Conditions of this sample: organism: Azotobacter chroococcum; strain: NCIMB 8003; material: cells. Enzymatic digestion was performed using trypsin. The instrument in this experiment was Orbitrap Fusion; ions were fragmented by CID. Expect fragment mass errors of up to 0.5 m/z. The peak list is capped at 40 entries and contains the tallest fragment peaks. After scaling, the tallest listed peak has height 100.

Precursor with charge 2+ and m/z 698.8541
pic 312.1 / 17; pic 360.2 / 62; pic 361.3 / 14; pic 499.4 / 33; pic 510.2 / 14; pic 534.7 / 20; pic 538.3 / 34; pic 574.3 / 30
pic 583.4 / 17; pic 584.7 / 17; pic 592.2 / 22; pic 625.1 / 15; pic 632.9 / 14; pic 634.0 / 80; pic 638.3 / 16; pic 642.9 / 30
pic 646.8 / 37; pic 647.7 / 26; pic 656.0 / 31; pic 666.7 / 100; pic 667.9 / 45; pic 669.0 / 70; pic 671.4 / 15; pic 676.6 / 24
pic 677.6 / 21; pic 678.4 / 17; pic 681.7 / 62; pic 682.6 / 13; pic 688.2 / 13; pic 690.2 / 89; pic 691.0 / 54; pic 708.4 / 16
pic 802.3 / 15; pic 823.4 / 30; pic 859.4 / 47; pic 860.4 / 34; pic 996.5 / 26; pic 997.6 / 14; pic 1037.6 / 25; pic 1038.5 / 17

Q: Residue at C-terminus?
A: It is arginine (R).

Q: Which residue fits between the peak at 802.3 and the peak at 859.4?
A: Observed 57.1, residue mass 57.0, matched to glycine (G).

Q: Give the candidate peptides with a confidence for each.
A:
  LTDAHGVEVDGQR (prob. 0.99)

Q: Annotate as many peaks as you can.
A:
b3-H2O 312.1
y3 360.2
y3+i 361.3
b5 538.3
y5 574.3
p-H2O^2 690.2
y7 802.3
b8 823.4
y8 859.4
y9 996.5
y9+i 997.6
b10 1037.6
b10+i 1038.5

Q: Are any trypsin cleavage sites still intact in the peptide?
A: No.

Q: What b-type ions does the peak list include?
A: b5, b8 and b10.